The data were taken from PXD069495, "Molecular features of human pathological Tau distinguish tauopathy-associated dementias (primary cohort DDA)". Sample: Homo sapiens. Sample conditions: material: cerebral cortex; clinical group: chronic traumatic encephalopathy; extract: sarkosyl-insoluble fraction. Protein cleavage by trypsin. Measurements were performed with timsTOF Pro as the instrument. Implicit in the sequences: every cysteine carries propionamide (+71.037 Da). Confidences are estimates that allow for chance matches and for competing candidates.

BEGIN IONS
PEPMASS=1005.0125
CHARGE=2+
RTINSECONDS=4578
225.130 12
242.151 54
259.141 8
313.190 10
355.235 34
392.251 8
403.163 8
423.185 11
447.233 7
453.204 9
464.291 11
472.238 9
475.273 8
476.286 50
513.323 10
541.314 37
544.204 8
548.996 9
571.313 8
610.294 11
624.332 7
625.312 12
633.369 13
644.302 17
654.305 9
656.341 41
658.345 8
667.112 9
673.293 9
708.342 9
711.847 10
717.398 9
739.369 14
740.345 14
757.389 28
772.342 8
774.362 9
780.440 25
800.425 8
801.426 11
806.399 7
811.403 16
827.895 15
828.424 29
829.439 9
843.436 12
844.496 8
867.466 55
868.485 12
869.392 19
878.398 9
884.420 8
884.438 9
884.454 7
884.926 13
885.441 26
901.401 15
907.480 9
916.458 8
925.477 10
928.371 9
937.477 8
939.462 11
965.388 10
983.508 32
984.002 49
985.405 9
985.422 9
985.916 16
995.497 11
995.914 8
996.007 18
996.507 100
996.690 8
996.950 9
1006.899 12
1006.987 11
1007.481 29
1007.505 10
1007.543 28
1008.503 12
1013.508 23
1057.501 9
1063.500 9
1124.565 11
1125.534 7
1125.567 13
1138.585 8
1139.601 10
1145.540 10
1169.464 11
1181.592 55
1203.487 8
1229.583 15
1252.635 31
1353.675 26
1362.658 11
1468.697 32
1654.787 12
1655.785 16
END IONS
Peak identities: 476.29 is y(4); 633.37 is y(5) +R(+0.98); 780.44 is y(6) +F; 867.47 is y(7) +S; 996.51 is y(8) +E; 1124.57 is y(9) +Q; 1181.59 is y(10) +G; 1252.64 is y(11) +A; 1353.68 is y(12) +T; 1468.70 is y(13) +D; 1654.79 is y(14) +W; 827.90 is y(14) 2+; 884.44 is y(15) 2+ +I; 242.15 is b(2) +LQ; 355.24 is b(3) +I; 541.31 is b(4) +W; 656.34 is b(5) +D; 757.39 is b(6) +T; 828.42 is b(7) +A; 885.44 is b(8) +G; 1013.51 is b(9) +Q; 1229.58 is b(11) +ES; 259.14 is y(2)-NH3; 939.46 is y(16)-H2O 2+; 811.40 is b(7)-NH3; 995.50 is b(9)-H2O; 1125.53 is b(10)-NH3; 513.32 is a(4); 996.01 is p-H2O 2+; 403.16 is int(WDT); 1125.57 is y(9) M+1; 1655.79 is y(14) M+1
Peptide call: LQIWDTAGQESFR(+0.98)SITR (90%)
Modifications: citrullination on R13 | Calculated mass: 2008.0014 Da | Error: +4.5 ppm | Backbone bonds with an ion: 12 of 16 | Stretches of unproven order: L1-Q2, S14-R17